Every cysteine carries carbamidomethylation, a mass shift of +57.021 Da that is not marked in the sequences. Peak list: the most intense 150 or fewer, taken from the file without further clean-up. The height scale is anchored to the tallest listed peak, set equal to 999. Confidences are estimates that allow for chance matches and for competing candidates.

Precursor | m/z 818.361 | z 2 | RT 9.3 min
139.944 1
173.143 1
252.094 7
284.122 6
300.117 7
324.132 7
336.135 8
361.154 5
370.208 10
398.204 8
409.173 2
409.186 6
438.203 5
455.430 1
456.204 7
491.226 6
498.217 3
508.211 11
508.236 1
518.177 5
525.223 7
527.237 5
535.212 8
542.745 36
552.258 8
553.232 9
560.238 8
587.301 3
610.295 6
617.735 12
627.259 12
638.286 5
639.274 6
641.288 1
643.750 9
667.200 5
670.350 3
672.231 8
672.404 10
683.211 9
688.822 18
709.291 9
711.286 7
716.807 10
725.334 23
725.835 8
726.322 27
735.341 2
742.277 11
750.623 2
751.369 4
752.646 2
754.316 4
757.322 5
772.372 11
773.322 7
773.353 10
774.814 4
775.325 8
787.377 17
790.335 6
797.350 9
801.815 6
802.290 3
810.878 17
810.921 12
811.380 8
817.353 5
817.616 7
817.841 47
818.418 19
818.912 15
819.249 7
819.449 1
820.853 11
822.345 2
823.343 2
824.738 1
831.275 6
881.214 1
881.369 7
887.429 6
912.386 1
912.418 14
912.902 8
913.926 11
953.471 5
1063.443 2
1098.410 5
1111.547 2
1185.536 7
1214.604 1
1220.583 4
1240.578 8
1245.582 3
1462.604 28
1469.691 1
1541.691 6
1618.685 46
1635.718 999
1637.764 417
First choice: ADHLDSVRDEYCR, probability 0.90
Chemical formula: C66H102N22O25S; Theoretical neutral mass: 1634.7107 Da; Intensity explained: 50%; Cleavages seen: 7 of 12; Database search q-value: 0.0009; Stretches of unproven order: A1-D2, L4-D5, V7-R8, Y11-R13
Labelled peaks:
- y3, 498.217
- y4, 627.259
- y5, 742.277
- y8^2, 542.745
- y11^2, 725.334
- b3, 324.132
- b6, 639.274
- y6-NH3, 881.369
- y11-NH3^2, 716.807
- p, 1635.718
- y11^2 M+1, 725.835

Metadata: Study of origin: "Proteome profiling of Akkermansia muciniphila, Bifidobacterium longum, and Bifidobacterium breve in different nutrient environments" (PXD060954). Organism(s): Akkermansia muciniphila ATCC BAA-835. Recorded for this sample: strain: ATCC BAA-835; treatment: monoculture; medium: BHI base medium; material: cell pellet; time: 24 h. The proteins had been digested by trypsin. Which instrument? timsTOF Pro.